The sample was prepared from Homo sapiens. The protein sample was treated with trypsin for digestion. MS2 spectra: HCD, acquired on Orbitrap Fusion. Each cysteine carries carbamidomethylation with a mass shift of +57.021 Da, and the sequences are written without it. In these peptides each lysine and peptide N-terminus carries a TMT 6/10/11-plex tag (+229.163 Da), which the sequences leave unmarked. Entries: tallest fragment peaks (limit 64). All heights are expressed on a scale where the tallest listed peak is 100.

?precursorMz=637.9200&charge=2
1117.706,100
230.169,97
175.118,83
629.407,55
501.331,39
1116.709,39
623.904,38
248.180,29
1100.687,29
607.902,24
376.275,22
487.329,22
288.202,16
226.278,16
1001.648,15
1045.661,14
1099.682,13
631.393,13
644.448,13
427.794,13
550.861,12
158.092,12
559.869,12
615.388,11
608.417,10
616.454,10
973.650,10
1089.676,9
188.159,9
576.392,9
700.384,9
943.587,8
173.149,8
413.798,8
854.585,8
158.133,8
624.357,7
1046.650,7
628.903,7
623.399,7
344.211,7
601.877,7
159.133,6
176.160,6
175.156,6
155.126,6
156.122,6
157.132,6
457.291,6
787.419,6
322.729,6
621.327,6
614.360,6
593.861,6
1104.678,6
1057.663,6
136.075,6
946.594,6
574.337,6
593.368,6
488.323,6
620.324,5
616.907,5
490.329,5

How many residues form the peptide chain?
Peptide length = 7 residues.

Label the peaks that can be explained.
175.118 → y1 +R
631.393 → y5
644.448 → b2 +GK
854.585 → b4 +PL
427.794 → b4(2+)
1001.648 → b5 +F
501.331 → b5(2+)
550.861 → b6(2+) +V
158.092 → y1-17
614.360 → y5-17
616.454 → a2
629.407 → p-17(2+)
230.169 → cleaved tag

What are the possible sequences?
GKPLFVR, fairly high

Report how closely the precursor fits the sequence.
The mass error is -1.7 ppm, as the calculated m/z is 637.9211.

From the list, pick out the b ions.
b2, b4, b5 and b6.